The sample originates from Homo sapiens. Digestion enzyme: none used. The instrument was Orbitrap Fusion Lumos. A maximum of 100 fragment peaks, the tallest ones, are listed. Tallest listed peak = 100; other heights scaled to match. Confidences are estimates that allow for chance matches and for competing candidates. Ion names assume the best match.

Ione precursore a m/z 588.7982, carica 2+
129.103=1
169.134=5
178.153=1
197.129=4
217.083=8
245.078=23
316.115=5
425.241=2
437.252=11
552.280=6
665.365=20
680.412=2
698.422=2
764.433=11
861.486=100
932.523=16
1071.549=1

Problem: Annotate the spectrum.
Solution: 437.252 -> y(3) +VRY, 552.280 -> y(4) +D, 665.365 -> y(5) +L, 764.433 -> y(6) +V, 861.486 -> y(7) +P, 932.523 -> y(8) +A, 245.078 -> b(2) +DE, 316.115 -> b(3) +A, 217.083 -> a(2), 169.134 -> int(PV-CO), 197.129 -> int(PV), 425.241 -> int(PVLD), 680.412 -> int(PVLDVR)

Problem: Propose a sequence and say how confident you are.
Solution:
  DEAPVLDVRY (confidence 0.99)

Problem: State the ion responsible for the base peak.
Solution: The peak at m/z 861.486 belongs to y(7), i.e. the last 7 residues (PVLDVRY), charge 1+.